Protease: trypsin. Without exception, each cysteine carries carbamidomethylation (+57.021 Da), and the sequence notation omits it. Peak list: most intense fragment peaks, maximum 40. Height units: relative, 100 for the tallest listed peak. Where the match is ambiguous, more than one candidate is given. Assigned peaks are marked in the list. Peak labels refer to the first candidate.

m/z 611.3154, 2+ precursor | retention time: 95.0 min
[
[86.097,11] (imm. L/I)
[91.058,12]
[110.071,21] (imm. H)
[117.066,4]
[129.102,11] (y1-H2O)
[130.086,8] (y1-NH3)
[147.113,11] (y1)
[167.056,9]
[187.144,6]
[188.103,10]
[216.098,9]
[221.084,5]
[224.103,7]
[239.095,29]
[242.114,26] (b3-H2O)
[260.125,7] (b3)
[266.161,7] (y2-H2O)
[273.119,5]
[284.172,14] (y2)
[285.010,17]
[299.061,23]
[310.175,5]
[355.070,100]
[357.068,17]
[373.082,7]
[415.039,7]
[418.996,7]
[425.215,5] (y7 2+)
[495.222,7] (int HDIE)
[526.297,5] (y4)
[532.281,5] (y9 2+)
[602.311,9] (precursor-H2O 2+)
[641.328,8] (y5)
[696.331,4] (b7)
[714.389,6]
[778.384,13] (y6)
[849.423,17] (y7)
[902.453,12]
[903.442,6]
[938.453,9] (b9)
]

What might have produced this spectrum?
GTTIAHDIEHK - 0.99

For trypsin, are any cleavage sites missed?
Missed cleavages: none.